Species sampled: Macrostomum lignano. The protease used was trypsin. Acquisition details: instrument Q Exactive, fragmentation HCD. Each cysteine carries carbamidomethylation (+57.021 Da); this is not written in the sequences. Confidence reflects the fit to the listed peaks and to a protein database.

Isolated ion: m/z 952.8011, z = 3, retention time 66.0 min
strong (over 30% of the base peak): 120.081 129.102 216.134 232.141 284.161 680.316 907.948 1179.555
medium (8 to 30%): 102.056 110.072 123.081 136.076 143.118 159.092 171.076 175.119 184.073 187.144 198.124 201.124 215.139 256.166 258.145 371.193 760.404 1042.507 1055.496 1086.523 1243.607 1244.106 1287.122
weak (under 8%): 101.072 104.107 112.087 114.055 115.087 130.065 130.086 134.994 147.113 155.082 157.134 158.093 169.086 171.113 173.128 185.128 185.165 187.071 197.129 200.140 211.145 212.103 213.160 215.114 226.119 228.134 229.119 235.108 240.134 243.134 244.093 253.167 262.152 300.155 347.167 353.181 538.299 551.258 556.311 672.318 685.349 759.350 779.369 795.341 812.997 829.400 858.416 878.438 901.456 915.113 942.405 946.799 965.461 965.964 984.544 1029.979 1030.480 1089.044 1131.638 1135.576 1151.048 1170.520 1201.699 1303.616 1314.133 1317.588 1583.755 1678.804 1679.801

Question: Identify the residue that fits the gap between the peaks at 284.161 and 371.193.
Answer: Measured gap 87.032 versus residue mass 87.032: a match to serine (S).

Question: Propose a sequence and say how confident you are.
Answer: (+42.01)-AGLSKGEIEDIREVFDLFDFWDGR (almost certain, 99%)

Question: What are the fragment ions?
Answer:
- immonium E, 102.056
- immonium R-17, 112.087
- b1, 114.055
- immonium F, 120.081
- int. GL-28, 143.118
- y1-17, 158.093
- immonium W, 159.092
- b2, 171.076
- int. GL, 171.113
- int. LS-28, 173.128
- y1, 175.119
- int. GE, 187.071
- int. SK-18, 198.124
- int. LS, 201.124
- y2-17, 215.114
- int. EI-28, 215.139
- int. SK, 216.134
- int. DI, 229.119
- y2, 232.141
- int. GLS-18, 240.134
- int. EI, 243.134
- a3, 256.166
- int. GLS, 258.145
- b3, 284.161
- int. GEI, 300.155
- y3, 347.167
- b4-18, 353.181
- b4, 371.193
- b6-18, 538.299
- b6, 556.311
- y5, 680.316
- b7, 685.349
- y6, 795.341
- y21^3, 858.416
- b16^2, 901.456
- y14^2, 907.948
- y23^3, 915.113
- y7, 942.405
- prec-18^3, 946.799
- y15^2, 965.461
- y15^2 M+1, 965.964
- y16^2, 1029.979
- y16^2 M+1, 1030.480
- b10, 1042.507
- y8, 1055.496
- y17^2, 1086.523
- b19^2, 1089.044
- y18^2, 1151.048
- y9, 1170.520
- y19^2, 1179.555
- y20^2, 1243.607
- y20^2 M+1, 1244.106
- y21^2, 1287.122
- y10, 1317.588